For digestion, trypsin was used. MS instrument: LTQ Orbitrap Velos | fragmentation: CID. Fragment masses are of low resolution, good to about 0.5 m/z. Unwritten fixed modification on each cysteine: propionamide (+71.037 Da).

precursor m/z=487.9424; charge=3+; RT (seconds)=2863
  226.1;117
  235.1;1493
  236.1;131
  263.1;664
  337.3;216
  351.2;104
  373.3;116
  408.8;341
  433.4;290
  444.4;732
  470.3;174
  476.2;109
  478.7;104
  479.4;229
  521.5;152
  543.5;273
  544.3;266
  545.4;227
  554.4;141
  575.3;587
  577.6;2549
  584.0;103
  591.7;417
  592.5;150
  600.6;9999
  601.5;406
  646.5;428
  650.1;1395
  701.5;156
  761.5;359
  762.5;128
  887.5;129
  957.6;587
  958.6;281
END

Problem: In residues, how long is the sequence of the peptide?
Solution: Residues: 13.

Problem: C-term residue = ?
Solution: Lysine (K).

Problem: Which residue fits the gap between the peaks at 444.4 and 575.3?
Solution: The difference is 130.9, which corresponds to methionine (M), residue mass 131.0.

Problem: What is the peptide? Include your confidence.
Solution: YVNKPVDAMALLK (0.99)

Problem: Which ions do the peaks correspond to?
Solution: 600.6 y11++ | 235.1 a2 | 650.1 y12++ | 444.4 y4 | 263.1 b2 | 957.6 y9 | 575.3 y5 | 646.5 y6 | 761.5 y7 | 408.8 b7++ | 958.6 y9 isotope | 543.5 y10++ | 479.4 y9++ | 701.5 b6 | 887.5 b8 | 762.5 y7 isotope

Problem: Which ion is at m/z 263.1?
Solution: m/z 263.1 = b2; the first 2 residues (YV), charge 1+.

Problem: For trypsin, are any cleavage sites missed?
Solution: The peptide contains none.